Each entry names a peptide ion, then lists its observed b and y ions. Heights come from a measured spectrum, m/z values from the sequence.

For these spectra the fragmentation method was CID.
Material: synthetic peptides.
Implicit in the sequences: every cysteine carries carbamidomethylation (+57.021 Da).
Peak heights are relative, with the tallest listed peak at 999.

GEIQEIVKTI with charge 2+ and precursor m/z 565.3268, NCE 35
187.0713 80 b2+
233.1496 470 y2+
300.1554 60 b3+
361.2445 599 y3+
415.7527 30 y7++
428.2140 60 b4+
449.2556 130 b8++
460.3130 210 y4+
472.2948 160 y8++
499.7795 490 b9++
557.2566 400 b5+
573.3970 60 y5+
670.3406 290 b6+
702.4396 150 y6+
769.4091 999 b7+
830.4982 120 y7+
897.5040 410 b8+
943.5823 30 y8+
998.5517 350 b9+

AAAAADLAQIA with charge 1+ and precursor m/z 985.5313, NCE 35
584.3038 50 b7+
655.3409 90 b8+
783.3995 220 b9+
896.4836 999 b10+
914.4942 30 y10+

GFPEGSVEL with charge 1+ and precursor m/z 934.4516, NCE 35
431.1925 156 b4+
488.2140 108 b5+
504.2664 36 y5+
575.2460 144 b6+
633.3090 36 y6+
674.3144 493 b7+
730.3618 746 y7+
803.3570 999 b8+
877.4302 84 y8+

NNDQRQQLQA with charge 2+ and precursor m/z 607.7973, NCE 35
218.1135 80 y2+
229.0931 30 b2+
314.6435 20 b5++
331.1976 60 y3+
344.1201 30 b3+
442.7021 50 b7++
459.2562 50 y4+
472.1786 30 b4+
493.7543 30 y8++
499.2441 240 b8++
550.7758 80 y9++
563.2734 999 b9++
587.3148 110 y5+
628.2798 90 b5+
743.4158 60 y6+
756.3383 90 b6+
871.4744 70 y7+
884.3969 240 b7+
986.5014 170 y8+
997.4810 519 b8+

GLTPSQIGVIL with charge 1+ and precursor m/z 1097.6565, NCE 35
584.3038 20 b6+
642.4185 10 y6+
697.3879 90 b7+
754.4094 30 b8+
826.5033 310 y8+
853.4778 400 b9+
927.5510 100 y9+
966.5618 999 b10+
1040.6350 20 y10+

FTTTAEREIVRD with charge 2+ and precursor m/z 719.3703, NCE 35
249.1234 30 b2+
290.1459 40 y2+
389.2143 60 y3+
394.2247 190 y6++
451.2187 20 b4+
458.7460 20 y7++
468.7247 20 b8++
494.2645 30 y8++
502.2984 190 y4+
522.2559 10 b5+
525.2667 20 b9++
544.7884 50 y9++
574.8010 30 b10++
595.3122 70 y10++
631.3409 170 y5+
645.8361 70 y11++
651.2985 20 b6+
652.8515 999 b11++
787.4421 60 y6+
807.3995 50 b7+
936.4421 160 b8+
1049.5262 100 b9+
1148.5946 150 b10+

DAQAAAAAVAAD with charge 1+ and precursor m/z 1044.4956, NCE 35
528.2413 10 b6+
599.2784 50 b7+
670.3155 250 b8+
769.3839 639 b9+
840.4210 719 b10+
911.4581 999 b11+

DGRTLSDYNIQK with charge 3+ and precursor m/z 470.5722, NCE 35
147.1128 185 y1+
165.0820 25 b3++
173.0557 25 b2+
194.6314 12 y3++
215.6059 74 b4++
251.6528 37 y4++
272.1479 234 b5++
275.1714 173 y2+
315.6639 308 b6++
329.1568 74 b3+
333.1845 358 y5++
373.1774 900 b7++
388.2554 765 y3+
390.6980 234 y6++
430.2045 160 b4+
434.2140 703 y7++
454.7090 506 b8++
490.7560 62 y8++
502.2984 826 y4+
511.7305 308 b9++
541.2798 86 y9++
543.2885 777 b5+
568.2725 456 b10++
619.3304 197 y10++
630.3206 456 b6+
632.3018 999 b11++
647.8411 136 y11++
665.3617 703 y5+
745.3475 370 b7+
780.3887 493 y6+
867.4207 469 y7+
908.4108 62 b8+
1022.4537 99 b9+
1135.5378 25 b10+

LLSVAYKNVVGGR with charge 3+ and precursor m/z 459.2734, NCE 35
175.1190 30 y1+
194.6188 30 y4++
227.1754 150 b2+
244.1530 10 y5++
289.1619 250 y3+
301.1745 10 y6++
314.2074 30 b3+
365.2219 20 y7++
388.2303 300 y4+
413.2758 40 b4+
445.2607 90 b8++
446.7536 150 y8++
482.2722 250 y9++
484.3130 30 b5+
487.2987 50 y5+
494.7949 250 b9++
531.8063 200 y10++
544.3292 100 b10++
572.8398 50 b11++
575.3224 999 y11++
601.3416 30 y6+
631.8644 70 y12++
647.3763 40 b6+
775.4713 10 b7+
889.5142 20 b8+
988.5826 30 b9+

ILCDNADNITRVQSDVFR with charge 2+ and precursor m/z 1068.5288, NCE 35
421.2558 330 y3+
502.2330 10 b4+
536.2827 20 y4+
623.3148 40 y5+
667.8624 430 y11++
687.3130 20 b6+
725.3759 30 y12++
751.3734 60 y6+
760.8944 40 y13++
800.8911 20 b14++
802.3400 40 b7+
817.9159 999 y14++
850.4418 100 y7+
858.4045 20 b15++
875.4294 60 y15++
916.3829 30 b8+
955.4447 40 y16++
1011.9867 10 y17++
1029.4669 30 b9+
1286.6157 40 b11+
1334.7175 100 y11+
1385.6842 20 b12+
1513.7428 20 b13+
1715.8018 220 b15+
1814.8701 10 b16+
1961.9386 30 b17+

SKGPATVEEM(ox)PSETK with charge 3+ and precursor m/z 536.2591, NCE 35
216.1343 60 b2+
248.1605 150 y2+
281.1476 130 y5++
321.1845 70 b7++
354.6653 120 y6++
370.2085 20 b4+
377.2031 80 y3+
385.7058 90 b8++
419.1866 140 y7++
441.2456 170 b5+
450.2271 100 b9++
464.2351 50 y4+
483.7079 120 y8++
523.7448 440 b10++
542.2933 110 b6+
561.2878 999 y5+
572.2712 20 b11++
583.7659 50 y10++
615.7872 40 b12++
619.2845 20 y11++
641.3617 200 b7+
667.8109 30 y12++
680.3085 220 b13++
696.3216 160 y13++
708.3232 270 y6+
730.8323 60 b14++
760.3691 10 y14++
770.4043 130 b8+
837.3658 220 y7+
899.4469 60 b9+
966.4084 190 y8+
1046.4823 50 b10+